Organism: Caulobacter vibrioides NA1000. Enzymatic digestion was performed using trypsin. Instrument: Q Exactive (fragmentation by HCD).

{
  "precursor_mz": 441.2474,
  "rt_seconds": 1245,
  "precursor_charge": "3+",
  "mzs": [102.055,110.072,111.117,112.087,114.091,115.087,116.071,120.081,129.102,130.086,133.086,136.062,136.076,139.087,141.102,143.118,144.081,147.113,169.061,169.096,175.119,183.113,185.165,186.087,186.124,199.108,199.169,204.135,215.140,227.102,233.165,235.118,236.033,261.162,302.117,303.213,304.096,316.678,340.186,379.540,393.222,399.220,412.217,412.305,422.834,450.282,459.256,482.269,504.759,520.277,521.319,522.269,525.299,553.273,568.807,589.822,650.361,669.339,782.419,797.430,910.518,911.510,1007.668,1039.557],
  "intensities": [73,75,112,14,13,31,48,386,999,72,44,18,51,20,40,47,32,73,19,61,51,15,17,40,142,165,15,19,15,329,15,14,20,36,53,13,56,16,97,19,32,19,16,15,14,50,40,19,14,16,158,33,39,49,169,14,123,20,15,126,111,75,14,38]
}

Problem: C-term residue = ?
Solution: Lysine [K].

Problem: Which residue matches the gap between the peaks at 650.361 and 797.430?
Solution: The separation is 147.069, consistent with phenylalanine (F) at residue mass 147.068.

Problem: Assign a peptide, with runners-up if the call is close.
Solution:
* GKPEIFEAFRK: secure, 99%

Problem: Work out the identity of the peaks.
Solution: 129.102 (y1-H2O+) | 120.081 (immonium F) | 568.807 (y9++) | 521.319 (y4+) | 186.124 (b2+) | 797.430 (y6+) | 650.361 (y5+) | 910.518 (y7+) | 340.186 (internal-PEI) | 147.113 (y1+) | 102.055 (immonium E) | 130.086 (y1-NH3+) | 169.096 (b2-NH3+) | 450.282 (y3+) | 133.086 (b3-H2O++) | 525.299 (b5+) | 1039.557 (y8+) | 261.162 (y4++) | 399.220 (y6++) | 379.540 (y9+++) | 412.217 (b4+) | 520.277 (y8++) | 316.678 (y5-H2O++) | 112.087 (immonium R-NH3) | 303.213 (y2+)